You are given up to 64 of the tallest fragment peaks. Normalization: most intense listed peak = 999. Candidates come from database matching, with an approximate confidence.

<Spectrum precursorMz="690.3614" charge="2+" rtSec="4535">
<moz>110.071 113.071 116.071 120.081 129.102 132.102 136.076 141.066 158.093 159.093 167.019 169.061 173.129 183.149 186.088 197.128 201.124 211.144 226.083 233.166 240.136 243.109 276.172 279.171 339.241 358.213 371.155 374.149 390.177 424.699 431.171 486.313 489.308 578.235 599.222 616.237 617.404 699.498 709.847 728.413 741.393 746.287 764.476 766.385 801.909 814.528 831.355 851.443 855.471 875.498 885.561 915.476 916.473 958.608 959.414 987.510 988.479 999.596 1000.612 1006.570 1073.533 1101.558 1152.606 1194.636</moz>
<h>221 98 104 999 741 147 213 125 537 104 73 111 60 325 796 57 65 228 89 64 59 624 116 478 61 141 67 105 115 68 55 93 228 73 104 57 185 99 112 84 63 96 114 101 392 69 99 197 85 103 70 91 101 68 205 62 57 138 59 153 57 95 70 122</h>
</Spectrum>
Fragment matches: 132.10 (y1 +L), 279.17 (y2 +F), 489.31 (y4 +PI), 617.40 (y5 +K), 764.48 (y6 +F), 1006.57 (y8 +NQ), 1194.64 (y10 +GM), 186.09 (b2 +NA), 243.11 (b3 +G), 374.15 (b4 +M), 1101.56 (b10), 875.50 (y7-NH3), 169.06 (b2-NH3), 226.08 (b3-NH3), 599.22 (b6-NH3), 746.29 (b7-NH3), 158.09 (a2), 183.15 (internal PI-CO), 211.14 (internal PI), 276.17 (internal FK), 339.24 (internal KPI), 358.21 (internal PIF), 390.18 (internal NQF), 431.17 (internal GMNQ), 120.08 (F immonium)
Hits:
  NAGMNQFKPIFL, 99%
Modifications: none
Formula: C64H98N16O16S
Calculated monoisotopic mass: 1378.7067 Da
Explained intensity: 57%
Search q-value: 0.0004
Precursor neutral mass: 1378.708 Da

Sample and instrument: The study's record names Escherichia coli and Homo sapiens. The sample: strain: A549; material: cells. Enzyme: none (no digestion step). Instrument: Orbitrap Exploris 480, HCD.